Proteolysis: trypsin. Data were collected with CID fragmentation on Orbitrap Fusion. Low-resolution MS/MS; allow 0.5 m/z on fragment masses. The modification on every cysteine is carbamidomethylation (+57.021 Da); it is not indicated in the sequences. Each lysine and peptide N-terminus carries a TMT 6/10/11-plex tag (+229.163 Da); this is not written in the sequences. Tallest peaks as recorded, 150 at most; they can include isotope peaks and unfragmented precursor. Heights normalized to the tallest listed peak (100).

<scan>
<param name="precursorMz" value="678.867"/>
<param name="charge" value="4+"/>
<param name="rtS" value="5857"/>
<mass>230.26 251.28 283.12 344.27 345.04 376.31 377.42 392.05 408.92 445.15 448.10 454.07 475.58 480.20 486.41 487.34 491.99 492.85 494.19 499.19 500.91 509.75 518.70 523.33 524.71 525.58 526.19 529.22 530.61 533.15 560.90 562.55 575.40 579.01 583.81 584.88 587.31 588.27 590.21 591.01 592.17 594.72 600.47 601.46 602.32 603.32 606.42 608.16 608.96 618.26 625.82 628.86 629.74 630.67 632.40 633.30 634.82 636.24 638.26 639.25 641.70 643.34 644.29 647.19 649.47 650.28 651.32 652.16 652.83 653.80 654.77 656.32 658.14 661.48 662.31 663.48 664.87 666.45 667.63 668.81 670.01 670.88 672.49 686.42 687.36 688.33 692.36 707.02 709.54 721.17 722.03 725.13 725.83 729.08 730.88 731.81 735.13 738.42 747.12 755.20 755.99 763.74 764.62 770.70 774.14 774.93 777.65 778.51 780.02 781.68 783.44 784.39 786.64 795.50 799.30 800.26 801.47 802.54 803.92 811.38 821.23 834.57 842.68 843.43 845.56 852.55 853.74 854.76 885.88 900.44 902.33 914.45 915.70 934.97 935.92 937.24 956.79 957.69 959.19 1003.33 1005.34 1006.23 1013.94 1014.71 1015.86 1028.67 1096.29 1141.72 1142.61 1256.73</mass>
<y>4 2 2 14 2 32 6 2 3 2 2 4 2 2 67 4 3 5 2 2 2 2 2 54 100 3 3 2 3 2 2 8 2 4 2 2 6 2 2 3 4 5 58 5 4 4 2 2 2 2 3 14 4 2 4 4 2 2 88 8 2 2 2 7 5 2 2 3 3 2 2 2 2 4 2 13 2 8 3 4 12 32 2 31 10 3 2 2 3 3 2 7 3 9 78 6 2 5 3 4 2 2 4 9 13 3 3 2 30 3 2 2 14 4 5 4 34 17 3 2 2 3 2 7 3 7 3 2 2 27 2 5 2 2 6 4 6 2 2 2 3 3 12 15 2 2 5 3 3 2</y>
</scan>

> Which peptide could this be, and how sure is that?
ERGDEKPADDLNLDYFK, probability 0.99

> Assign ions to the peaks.
b4++ at 344.27 | y1 at 376.31 | y1 iso1 at 377.42 | b9+++ at 486.41 | y2 at 523.33 | b10+++ at 524.71 | b11+++ or y7-H2O++ at 562.55 | b12+++ at 600.47 | y8++ at 628.86 | b13+++ at 638.26 | y3 at 686.42 | b9++ at 729.08 | b15+++ at 730.88 | y11++ at 770.70 | b10++ at 786.64 | y4 at 801.47 | y4 iso1 at 802.54 | b12++ at 900.44 | y5 at 914.45 | b14++ or y13++ at 1013.94 | y7 at 1141.72 | y7 iso1 at 1142.61 | y8 at 1256.73